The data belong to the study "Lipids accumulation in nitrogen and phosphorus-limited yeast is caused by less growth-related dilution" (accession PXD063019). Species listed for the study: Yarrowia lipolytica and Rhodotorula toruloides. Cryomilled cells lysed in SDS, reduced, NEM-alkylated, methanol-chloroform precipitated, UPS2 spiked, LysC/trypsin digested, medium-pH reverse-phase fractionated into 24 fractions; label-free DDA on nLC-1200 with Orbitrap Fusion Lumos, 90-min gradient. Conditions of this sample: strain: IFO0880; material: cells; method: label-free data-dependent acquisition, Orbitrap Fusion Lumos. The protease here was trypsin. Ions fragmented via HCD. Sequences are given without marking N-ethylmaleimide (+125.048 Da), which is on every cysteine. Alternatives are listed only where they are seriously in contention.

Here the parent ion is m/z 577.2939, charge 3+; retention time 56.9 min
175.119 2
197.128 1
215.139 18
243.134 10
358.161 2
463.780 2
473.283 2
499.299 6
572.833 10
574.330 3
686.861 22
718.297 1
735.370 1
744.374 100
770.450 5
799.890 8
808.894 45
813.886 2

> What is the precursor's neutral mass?
1728.860 Da; that is (m/z − 1.00728) times 3.

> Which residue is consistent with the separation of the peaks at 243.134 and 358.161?
The step is 115.027; aspartate (D) has residue mass 115.027 and matches it.

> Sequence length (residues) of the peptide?
Peptide length = 15 residues.

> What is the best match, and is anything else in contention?
1. LEDCFARPVTGVAAR (confidence 99%)

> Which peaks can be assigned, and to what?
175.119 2 y1
197.128 1 int(PV)
215.139 18 a2
243.134 10 b2
358.161 2 b3
463.780 2 y9++
473.283 2 y5
499.299 6 y10++
572.833 10 y11++
574.330 3 y6
686.861 22 y12++
718.297 1 ?
735.370 1 y13-H2O++
744.374 100 y13++
770.450 5 y8
799.890 8 y14-H2O++
808.894 45 y14++
813.886 2 ?

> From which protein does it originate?
serine C-palmitoyltransferase (FGENESH: predicted gene_10.103, A0A0K3CLU2, Rhodotorula toruloides), residues 301 to 315; it is shared, with other genes numbering 2.

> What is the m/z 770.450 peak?
The peak at m/z 770.450 comes from y8, that is, the last 8 residues (PVTGVAAR), charge 1+.

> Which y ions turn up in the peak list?
y1, y5, y6, y8, y9, y10, y11, y12, y13 and y14.

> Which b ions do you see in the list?
b2 and b3.